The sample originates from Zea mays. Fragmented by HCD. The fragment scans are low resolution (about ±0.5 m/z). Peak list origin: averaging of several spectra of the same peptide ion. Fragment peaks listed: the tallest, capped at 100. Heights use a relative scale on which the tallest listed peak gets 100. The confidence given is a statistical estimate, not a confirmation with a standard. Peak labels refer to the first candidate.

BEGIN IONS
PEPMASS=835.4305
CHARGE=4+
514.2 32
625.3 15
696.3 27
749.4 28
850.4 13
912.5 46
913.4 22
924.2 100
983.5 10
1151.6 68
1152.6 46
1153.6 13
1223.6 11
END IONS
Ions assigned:
m/z 514.2: b5
m/z 625.3: b6-H2O
m/z 912.5: y9
m/z 913.4: y9 iso1
m/z 924.2: y19^2+
m/z 983.5: y10
m/z 1151.6: y12
m/z 1152.6: y12 iso1
Interpretation: [+42.0106]-ATEVAETPAPLAEAVPETPAEAPAAPAAEAKPTK - tentative, 60%